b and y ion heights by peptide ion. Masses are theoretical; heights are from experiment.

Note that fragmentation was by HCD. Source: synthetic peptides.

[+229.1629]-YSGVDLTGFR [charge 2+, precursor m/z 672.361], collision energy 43
175.119 (58)(y1) 322.187 (6)(y2) 379.209 (11)(y3)
393.234 (30)(b1) 480.257 (25)(y4) 537.287 (32)(b3)
593.341 (94)(y5) 636.355 (22)(b4) 708.367 (5)(y6)
751.382 (100)(b5) 807.436 (4)(y7) 864.466 (21)(b6)
951.489 (16)(y9) 965.514 (5)(b7) 1022.536 (7)(b8)

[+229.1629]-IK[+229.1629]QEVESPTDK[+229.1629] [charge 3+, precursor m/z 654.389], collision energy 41
343.254 (18)(b1) 345.205 (8)(y4²⁺) 350.760 (9)(b2²⁺)
376.276 (100)(y1) 414.789 (16)(b3²⁺) 479.310 (96)(b4²⁺)
491.303 (24)(y2) 528.845 (27)(b5²⁺) 592.350 (25)(y3)
593.366 (51)(b6²⁺) 636.882 (18)(b7²⁺) 685.408 (2)(b8²⁺)
689.403 (47)(y4) 700.512 (7)(b2) 735.932 (1)(b9²⁺)
776.435 (30)(y5) 793.445 (9)(b10²⁺) 809.956 (9)(y10²⁺)
828.571 (6)(b3) 905.478 (14)(y6) 957.613 (18)(b4)
1004.546 (8)(y7) 1056.682 (7)(b5) 1133.589 (4)(y8)
1185.724 (10)(b6) 1261.647 (3)(y9) 1272.756 (5)(b7)

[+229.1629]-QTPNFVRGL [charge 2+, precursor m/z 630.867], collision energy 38
132.102 (5)(y1) 189.123 (14)(y2) 345.224 (16)(y3)
358.229 (100)(b1) 401.732 (2)(y7²⁺) 444.293 (9)(y4)
459.276 (84)(b2) 536.809 (54)(b7²⁺) 556.329 (2)(b3)
565.319 (9)(b8²⁺) 591.361 (11)(y5) 670.372 (89)(b4)
705.404 (5)(y6) 802.457 (68)(y7) 817.441 (58)(b5)
903.505 (39)(y8) 916.509 (21)(b6)

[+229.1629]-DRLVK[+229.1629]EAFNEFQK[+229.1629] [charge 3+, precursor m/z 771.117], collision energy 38
345.197 (100)(b1) 376.276 (100)(y1) 501.298 (12)(b2)
504.334 (33)(y2) 535.858 (9)(b5²⁺) 600.379 (35)(b6²⁺)
635.898 (14)(b7²⁺) 651.403 (29)(y3) 709.432 (10)(b8²⁺)
713.451 (9)(b4) 766.453 (25)(b9²⁺) 780.445 (14)(y4)
830.975 (19)(b10²⁺) 894.488 (14)(y5) 904.509 (7)(b11²⁺)
968.538 (9)(b12²⁺) 1041.557 (9)(y6) 1112.594 (9)(y7)

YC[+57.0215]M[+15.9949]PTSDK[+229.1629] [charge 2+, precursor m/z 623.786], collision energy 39
324.101 (36)(b2) 376.276 (34)(y1) 388.721 (10)(y5²⁺)
462.239 (3)(y6²⁺) 471.137 (9)(b3) 491.303 (12)(y2)
578.335 (24)(y3) 679.382 (18)(y4) 776.435 (100)(y5)
923.471 (3)(y6)